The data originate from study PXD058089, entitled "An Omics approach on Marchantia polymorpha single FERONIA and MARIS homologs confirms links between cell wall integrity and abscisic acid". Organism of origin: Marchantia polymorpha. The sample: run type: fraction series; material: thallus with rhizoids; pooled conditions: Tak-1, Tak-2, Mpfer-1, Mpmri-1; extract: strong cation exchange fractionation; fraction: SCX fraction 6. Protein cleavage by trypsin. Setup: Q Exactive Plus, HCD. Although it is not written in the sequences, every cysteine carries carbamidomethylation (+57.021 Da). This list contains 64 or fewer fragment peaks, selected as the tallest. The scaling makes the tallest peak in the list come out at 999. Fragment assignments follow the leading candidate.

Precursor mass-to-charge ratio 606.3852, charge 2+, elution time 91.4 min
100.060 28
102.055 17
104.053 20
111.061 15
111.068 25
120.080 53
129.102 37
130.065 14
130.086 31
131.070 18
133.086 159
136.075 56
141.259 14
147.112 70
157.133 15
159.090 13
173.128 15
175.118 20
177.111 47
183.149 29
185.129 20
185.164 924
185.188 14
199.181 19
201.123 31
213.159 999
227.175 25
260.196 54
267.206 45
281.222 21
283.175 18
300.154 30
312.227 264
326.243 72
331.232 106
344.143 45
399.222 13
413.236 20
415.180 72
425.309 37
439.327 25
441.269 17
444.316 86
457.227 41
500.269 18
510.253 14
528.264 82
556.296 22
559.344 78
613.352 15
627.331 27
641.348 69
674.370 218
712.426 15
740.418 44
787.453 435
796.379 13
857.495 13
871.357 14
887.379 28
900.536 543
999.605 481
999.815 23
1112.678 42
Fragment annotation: 129.102: y1-H2O, 130.086: y1-NH3, 147.112: y1, 157.133: LA-CO internal, 185.129: LA internal, 185.164: a2, 199.181: LL-CO internal, 213.159: b2, 227.175: LL internal, 260.196: y2, 300.154: DLA internal, 312.227: b3, 326.243: LVL internal, 331.232: y3, 344.143: LDD internal, 413.236: DLAL internal, 415.180: DDLA internal, 425.309: b4, 439.327: LVLL internal, 441.269: VLLD internal, 444.316: y4, 457.227: LLDD internal, 559.344: y5, 674.370: y6, 787.453: y7, 900.536: y8, 999.605: y9, 1112.678: y10
ID: VLVLLDDLALK
Conf.: very strong
Formula: C57H102N12O16 | Monoisotopic mass: 1210.7537 Da | Precursor error: +1.8 ppm | Matched intensity: 82% | Neutral mass: 1210.756 Da